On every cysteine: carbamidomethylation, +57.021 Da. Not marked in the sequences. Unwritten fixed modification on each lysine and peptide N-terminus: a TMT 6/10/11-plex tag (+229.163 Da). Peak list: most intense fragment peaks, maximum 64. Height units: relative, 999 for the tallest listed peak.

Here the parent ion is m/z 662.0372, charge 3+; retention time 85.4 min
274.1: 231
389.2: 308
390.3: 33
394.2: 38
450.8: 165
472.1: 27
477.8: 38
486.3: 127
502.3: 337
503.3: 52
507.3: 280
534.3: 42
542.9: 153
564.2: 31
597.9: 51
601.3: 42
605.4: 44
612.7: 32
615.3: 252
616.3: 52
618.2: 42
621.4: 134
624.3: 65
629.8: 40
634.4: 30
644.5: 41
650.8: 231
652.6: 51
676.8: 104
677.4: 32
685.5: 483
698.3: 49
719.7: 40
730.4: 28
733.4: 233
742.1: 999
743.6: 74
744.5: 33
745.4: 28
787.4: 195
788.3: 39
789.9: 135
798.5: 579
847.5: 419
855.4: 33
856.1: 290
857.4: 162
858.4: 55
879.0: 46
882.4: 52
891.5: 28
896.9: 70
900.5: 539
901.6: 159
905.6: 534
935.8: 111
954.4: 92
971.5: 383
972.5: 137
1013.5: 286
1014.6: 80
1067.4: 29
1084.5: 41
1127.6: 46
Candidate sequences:
#1 EIEEGLINNQILDVR: 99%
Formula: C83[13C]4H147N22[15N]O29; Theoretical neutral mass: 1983.0840 Da; Mass error: +2.9 ppm; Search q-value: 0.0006; Protein's organism: Escherichia coli; Observed mass: 1983.090 Da
Fragment matches:
- 274.1: y2+
- 389.2: y3+
- 502.3: y4+
- 615.3: y5+
- 971.5: y8+
- 486.3: y8++
- 1084.5: y9+
- 542.9: y9++
- 472.1: b2+
- 601.3: b3+
- 730.4: b4+
- 787.4: b5+
- 900.5: b6+
- 450.8: b6++
- 1013.5: b7+
- 507.3: b7++
- 1127.6: b8+
- 621.4: b9++
- 685.5: b10++
- 742.1: b11++
- 798.5: b12++
- 856.1: b13++
- 905.6: b14++
- 954.4: y8-NH3+
- 882.4: b6-H2O+
- 676.8: b10-H2O++ or b10-NH3++
- 789.9: b12-H2O++ or b12-NH3++
- 390.3: y3+ 13C
- 503.3: y4+ 13C
- 616.3: y5+ 13C
- 788.3: b5+ 13C
- 901.6: b6+ 13C
- 972.5: y8+ 13C
- 1014.6: b7+ 13C

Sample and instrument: Biological source: Escherichia coli. Proteolytic enzyme: trypsin. Instrument used: Orbitrap Fusion. Fragmentation used: CID. The fragment scans are low resolution (about ±0.5 m/z).